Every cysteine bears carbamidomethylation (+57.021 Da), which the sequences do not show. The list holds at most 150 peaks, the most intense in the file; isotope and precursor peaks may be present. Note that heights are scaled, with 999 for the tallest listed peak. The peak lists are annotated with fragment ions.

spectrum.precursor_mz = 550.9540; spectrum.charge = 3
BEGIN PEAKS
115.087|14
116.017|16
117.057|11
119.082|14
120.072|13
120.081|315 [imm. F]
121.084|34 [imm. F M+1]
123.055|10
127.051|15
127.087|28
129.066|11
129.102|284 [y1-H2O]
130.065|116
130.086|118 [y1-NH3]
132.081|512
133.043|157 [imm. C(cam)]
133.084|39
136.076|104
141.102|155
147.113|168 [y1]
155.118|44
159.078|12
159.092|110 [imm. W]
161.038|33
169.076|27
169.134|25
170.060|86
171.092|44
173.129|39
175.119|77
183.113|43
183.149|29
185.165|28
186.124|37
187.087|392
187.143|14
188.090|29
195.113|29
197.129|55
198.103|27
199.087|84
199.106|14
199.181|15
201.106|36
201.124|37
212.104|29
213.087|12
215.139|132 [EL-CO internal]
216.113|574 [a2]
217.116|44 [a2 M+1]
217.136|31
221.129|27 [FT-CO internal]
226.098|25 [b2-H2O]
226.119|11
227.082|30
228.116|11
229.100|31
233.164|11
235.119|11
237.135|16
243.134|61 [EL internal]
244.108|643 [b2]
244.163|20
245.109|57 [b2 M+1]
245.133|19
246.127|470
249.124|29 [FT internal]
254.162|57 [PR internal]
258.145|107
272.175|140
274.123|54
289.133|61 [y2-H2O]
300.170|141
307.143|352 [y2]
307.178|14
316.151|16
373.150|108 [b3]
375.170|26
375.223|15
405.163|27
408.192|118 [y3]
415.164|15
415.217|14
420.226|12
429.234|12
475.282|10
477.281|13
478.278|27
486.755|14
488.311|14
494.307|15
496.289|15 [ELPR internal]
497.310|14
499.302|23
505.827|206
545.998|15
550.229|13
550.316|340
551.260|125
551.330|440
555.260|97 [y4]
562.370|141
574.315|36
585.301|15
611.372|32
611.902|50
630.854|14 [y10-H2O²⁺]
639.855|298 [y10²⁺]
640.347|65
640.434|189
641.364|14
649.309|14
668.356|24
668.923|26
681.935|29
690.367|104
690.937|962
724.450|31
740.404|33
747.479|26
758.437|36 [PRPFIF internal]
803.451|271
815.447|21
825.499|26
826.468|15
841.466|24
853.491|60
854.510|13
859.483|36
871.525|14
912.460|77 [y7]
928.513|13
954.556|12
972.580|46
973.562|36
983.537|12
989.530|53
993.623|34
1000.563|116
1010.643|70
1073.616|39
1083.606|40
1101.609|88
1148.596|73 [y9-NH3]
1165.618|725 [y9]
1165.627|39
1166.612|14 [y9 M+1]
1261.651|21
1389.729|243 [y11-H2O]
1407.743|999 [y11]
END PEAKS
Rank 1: GWELPRPFIFTCK
Est. probability: 0.98
Chemical formula: C79H115N19O18S | Calculated mass: 1649.8388 Da | Matched intensity: 44% | Cleavages seen: 8 of 12 | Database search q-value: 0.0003 | Protein: Uncharacterized protein (NEMVEDRAFT_v1g244414, A7SD28) | Taxon: Nematostella vectensis | Order taken from the database: G1-W2, P5-R6, P7-I9

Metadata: The sample is from Nematostella vectensis. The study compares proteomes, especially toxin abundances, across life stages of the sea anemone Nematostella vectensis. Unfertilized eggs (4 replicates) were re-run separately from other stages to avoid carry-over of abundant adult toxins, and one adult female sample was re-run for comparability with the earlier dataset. Protease: trypsin. The experiment used Q Exactive as its mass spectrometer. Peaks come from MaxQuant's processed lists, in which most multiply charged fragments are given as 1+.